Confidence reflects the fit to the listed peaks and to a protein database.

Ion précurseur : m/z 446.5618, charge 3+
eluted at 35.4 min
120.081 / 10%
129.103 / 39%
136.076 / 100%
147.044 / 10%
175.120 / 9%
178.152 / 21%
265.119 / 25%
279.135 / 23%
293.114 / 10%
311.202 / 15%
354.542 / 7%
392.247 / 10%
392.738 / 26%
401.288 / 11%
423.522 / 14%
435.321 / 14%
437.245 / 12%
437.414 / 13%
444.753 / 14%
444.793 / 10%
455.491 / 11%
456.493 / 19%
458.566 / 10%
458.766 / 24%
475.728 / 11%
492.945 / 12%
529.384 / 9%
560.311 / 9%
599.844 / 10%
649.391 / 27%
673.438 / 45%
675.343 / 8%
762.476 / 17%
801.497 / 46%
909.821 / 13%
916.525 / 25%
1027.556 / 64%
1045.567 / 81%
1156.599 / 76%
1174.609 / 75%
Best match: YEEDQGSKLIR (99%)
Formula: C57H92N16O21 | Calculated mass: 1336.6623 Da | Error: +1.0 ppm | Share of listed intensity explained: 65% | Backbone bonds with an ion: 8 of 10 | Source protein: HIG1 domain family member 1A, mitochondrial (HIGD1A, Q9Y241) | Species: Homo sapiens | Residues the ladder does not order: G6-S7
Fragment ions: 136.076 = Imm-Y, 175.120 = y1, 265.119 = a2, 293.114 = b2, 392.247 = y7-H2O++, 392.738 = y7-NH3++, 401.288 = y3, 458.766 = y8++, 529.384 = y4, 673.438 = y6, 801.497 = y7, 916.525 = y8, 1027.556 = y9-H2O, 1045.567 = y9, 1156.599 = y10-H2O, 1174.609 = y10

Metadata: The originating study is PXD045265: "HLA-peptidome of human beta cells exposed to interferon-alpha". In terms of species, the sample is from Homo sapiens. HLA-I immunoprecipitation with W6/32 antibody, peptides eluted in 10% acetic acid, fractionated by RP-HPLC (odd/even pools), analysed on Ultimate 3000 RSLCnano with Fusion Lumos, C18 column, DDA, label-free. Experimental condition: strain: ECN90 beta-cell line; material: pancreatic beta cells; treatment: interferon-alpha; fraction: even HPLC fractions pool. A protease was not used on the sample before the peptides were measured.